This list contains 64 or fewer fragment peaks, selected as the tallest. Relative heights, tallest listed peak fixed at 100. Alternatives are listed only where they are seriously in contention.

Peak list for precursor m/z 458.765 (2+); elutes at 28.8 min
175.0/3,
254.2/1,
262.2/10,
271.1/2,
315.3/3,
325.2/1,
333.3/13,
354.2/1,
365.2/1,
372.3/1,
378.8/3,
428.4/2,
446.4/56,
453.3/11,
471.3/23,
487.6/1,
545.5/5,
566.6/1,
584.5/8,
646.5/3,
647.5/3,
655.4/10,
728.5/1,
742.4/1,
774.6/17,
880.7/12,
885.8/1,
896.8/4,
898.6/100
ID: AAQTVLASR
Confidence: 99%
Not ruled out: none close
Modifications: none
Theoretical neutral mass: 915.5138 Da
Source protein: Phospho-2-dehydro-3-deoxyheptonate aldolase (aroF3, A0A975BA40)
Protein's organism: Desulfonema limicola
Order not shown by the fragments: S8-R9
What each peak is:
254.2  b3-NH3
262.2  y2
315.3  y3-H2O
333.3  y3
354.2  b4-H2O
372.3  b4
378.8  y7-H2O++
428.4  y4-H2O
446.4  y4
453.3  b5-H2O
471.3  b5
545.5  y5
584.5  b6
646.5  y6
655.4  b7
774.6  y7

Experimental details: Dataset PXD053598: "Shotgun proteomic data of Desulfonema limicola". The sample analysed here came from Desulfonema limicola str. Jadebusen. Sample conditions: strain: Jadebusen; material: cells; extract: whole-cell urea/thiourea lysate, tryptic in-solution digest (shotgun). Cleavage enzyme: trypsin. Acquisition was done on Bruker Daltonics amaZon series. MS2 resolution: low (0.5 m/z tolerance).